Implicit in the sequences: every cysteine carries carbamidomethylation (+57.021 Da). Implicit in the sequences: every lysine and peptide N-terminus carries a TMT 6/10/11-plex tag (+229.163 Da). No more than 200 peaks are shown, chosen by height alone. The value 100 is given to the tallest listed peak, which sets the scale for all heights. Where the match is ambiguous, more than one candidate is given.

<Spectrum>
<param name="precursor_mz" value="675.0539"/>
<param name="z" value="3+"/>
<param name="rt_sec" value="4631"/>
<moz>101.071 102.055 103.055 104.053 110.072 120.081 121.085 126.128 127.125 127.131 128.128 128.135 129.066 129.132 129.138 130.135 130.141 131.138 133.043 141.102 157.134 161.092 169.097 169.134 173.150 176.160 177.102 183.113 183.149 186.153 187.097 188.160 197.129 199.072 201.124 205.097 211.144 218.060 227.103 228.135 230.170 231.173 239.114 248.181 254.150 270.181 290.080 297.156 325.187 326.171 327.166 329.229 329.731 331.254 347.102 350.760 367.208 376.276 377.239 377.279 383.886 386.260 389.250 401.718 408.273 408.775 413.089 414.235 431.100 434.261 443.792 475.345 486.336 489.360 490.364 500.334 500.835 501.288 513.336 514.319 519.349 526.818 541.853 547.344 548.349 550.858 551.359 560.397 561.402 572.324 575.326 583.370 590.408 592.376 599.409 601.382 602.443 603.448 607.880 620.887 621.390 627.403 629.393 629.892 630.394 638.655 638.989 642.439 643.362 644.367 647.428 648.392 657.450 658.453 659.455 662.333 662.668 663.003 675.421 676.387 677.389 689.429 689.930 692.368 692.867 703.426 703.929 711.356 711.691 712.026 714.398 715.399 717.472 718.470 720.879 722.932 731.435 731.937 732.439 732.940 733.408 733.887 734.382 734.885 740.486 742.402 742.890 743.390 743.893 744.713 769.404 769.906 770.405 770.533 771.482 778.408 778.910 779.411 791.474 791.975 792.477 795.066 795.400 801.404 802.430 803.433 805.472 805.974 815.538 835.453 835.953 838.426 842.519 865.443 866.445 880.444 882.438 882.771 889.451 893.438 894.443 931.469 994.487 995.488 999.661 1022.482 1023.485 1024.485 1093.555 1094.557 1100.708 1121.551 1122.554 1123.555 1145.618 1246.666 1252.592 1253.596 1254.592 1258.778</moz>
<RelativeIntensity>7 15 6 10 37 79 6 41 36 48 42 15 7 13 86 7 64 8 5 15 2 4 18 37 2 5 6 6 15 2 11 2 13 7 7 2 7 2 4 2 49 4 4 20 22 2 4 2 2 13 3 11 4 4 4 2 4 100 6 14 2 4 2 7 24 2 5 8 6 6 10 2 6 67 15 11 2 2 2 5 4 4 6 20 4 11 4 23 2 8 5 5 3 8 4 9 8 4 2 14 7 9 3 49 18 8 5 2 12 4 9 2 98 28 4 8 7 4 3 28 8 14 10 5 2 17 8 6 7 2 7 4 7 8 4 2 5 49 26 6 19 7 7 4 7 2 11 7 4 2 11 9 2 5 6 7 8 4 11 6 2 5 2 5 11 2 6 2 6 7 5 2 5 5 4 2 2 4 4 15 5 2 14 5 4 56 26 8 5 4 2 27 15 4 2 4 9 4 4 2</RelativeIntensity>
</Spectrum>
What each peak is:
129.138	tag reporter
120.081	Imm-F
130.141	tag reporter
629.892	b(8) 2+
731.937	b(10) 2+
230.170	intact tag
127.131	tag reporter
128.128	tag reporter
126.128	tag reporter
127.125	tag reporter
732.439	b(10) 2+ 13C
408.273	b(3) 2+
254.150	int. PVG
630.394	b(8) 2+ 13C
703.426	b(9) 2+
128.135	tag reporter
620.887	b(8)-H2O 2+
129.132	tag reporter
500.334	b(5) 2+
550.858	b(6) 2+
443.792	b(4) 2+
601.382	b(7) 2+
592.376	b(7)-H2O 2+
414.235	y(5)
703.929	b(9) 2+ 13C
131.138	tag reporter
621.390	b(8)-H2O 2+ 13C
130.135	tag reporter
732.940	b(10) 2+ 13C2
815.538	b(3)
805.472	b(11) 2+
541.853	b(6)-H2O 2+
121.085	Imm-F 13C
161.092	y(2)
999.661	b(5)
551.359	b(6) 2+ 13C
231.173	intact tag 13C
325.187	int. PVGA
722.932	b(10)-H2O 2+
408.775	b(3) 2+ 13C
350.760	b(2) 2+
805.974	b(11) 2+ 13C
500.835	b(5) 2+ 13C
1258.778	b(8)
1100.708	b(6)
228.135	int. VGA
Best match: KLDALTTGFGFPVGAA
ID confidence: good, 90%
Precursor error: -7.7 ppm; Intensity explained: 37%; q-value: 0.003; Neutral mass: 2022.140 Da; Stretches of unproven order: K1-L2, P12-G14

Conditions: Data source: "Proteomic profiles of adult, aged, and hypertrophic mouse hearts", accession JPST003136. This one is from Mus musculus. Sample conditions: strain: C57BL/6J; material: heart left ventricle. The peptides result from digestion with trypsin. Mass spectrometer: Q Exactive. Fragmentation method: HCD.